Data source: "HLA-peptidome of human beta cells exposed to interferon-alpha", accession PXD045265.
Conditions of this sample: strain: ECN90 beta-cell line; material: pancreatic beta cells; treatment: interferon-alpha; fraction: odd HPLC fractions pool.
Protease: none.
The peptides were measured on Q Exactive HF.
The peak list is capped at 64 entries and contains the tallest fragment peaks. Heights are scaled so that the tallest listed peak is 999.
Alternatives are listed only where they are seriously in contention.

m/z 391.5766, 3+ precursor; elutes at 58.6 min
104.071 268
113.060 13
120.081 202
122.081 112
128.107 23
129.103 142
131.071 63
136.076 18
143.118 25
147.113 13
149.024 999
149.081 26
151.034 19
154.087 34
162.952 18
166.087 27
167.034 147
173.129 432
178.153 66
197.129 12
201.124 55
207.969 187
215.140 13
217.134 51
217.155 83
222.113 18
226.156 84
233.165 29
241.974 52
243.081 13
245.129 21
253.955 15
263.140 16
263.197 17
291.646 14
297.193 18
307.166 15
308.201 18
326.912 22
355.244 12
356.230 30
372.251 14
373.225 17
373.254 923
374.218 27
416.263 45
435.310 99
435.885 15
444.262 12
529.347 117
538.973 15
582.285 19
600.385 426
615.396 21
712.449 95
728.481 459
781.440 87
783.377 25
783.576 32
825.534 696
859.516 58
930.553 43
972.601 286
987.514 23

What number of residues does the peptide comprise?
It contains 10 residues.

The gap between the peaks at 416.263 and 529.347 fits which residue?
Gap of 113.084 observed, consistent with residue mass 113.084 for leucine or isoleucine (L/I).

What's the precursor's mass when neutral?
First m/z − 1.00728, then × 3: 1171.708 Da.

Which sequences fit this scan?
SLFPKALQRL - confident

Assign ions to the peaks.
immonium F 120.081 | a2 173.129 | b2 201.124 | int(PKA) 297.193 | y6-NH3 2+ 356.230 | int(FPK) 373.225 | y3 416.263 | int(FPKA) 444.262 | y4 529.347 | y5 600.385 | y6 728.481 | y7 825.534 | y8 972.601

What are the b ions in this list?
b2.

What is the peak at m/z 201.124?
m/z 201.124 is due to b2, that is, the first 2 residues (SL), charge 1+.